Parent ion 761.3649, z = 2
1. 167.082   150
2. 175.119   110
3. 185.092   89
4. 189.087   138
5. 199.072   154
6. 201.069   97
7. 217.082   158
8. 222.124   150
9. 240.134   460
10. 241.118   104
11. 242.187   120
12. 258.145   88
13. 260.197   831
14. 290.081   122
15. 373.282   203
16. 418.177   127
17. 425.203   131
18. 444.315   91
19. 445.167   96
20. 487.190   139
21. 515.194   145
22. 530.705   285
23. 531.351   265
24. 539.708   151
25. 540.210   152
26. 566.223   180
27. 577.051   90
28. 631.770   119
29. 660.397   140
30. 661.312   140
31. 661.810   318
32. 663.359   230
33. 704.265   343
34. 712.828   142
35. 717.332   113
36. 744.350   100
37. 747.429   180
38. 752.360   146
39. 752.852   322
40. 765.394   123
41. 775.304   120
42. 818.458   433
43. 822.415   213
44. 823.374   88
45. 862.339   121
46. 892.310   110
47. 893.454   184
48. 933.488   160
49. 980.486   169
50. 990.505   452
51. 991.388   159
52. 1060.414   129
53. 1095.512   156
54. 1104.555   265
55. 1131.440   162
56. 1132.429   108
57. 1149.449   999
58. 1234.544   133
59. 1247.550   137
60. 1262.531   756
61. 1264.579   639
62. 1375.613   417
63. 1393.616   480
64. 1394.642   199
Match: KEC(cam)NGDASESALLK, probability 99%
Modifications: carbamidomethylation on C3
Chemical formula: C61H104N18O25S
Theoretical neutral mass: 1520.7141 Da
Observed mass: 1520.715 Da
Order taken from the database: none
What each peak is: internal SE-CO at 189.09, internal SE-H2O at 199.07, internal SE at 217.08, b2-H2O+ at 240.13, b2-NH3+ at 241.12, y2-H2O+ at 242.19, b2+ at 258.15, y2+ at 260.20, internal EC(cam) at 290.08, y3+ at 373.28, b3+ at 418.18, y4+ at 444.32, b9-H2O++ at 487.19, b4-NH3+ at 515.19, b10-H2O++ at 530.71, y5+ at 531.35, b10++ at 539.71, b10++ iso1 at 540.21, b11-H2O++ at 566.22, b12++ at 631.77, y6+ at 660.40, b6+ at 704.27, y7+ at 747.43, precursor-H2O++ at 752.36, precursor-NH3++ at 752.85, b7+ at 775.30, y8+ at 818.46, b8+ at 862.34, y9+ at 933.49, y10+ at 990.51, b9+ at 991.39, b10-H2O+ at 1060.41, y11+ at 1104.56, b11-H2O+ at 1131.44, b11-NH3+ at 1132.43, b11+ at 1149.45, a12+ at 1234.54, y12-NH3+ at 1247.55, b12+ at 1262.53, y12+ at 1264.58, b13+ at 1375.61, y13+ at 1393.62

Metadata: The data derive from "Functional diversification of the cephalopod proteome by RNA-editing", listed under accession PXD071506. Species listed for the study: Homo sapiens and Doryteuthis pealeii. The study examines how extensive ADAR-mediated RNA editing (protein recoding) in the squid Doryteuthis pealeii reshapes the proteome, covering protein abundance, stability, subcellular localization, post-translational modifications and enzyme activity. It uses multi-protease abundance proteomics, phosphoproteomics and solvent-shift assays, with follow-up functional work on edited variants of the E3 ligase MARCHF5. Multi-protease digestion for abundance proteomics, phosphopeptide enrichment, and solvent-shift protein stability assays; LC-MS/MS on an Orbitrap Exploris 480. The peptides result from digestion with trypsin. Data were collected with HCD fragmentation on Orbitrap Exploris 480.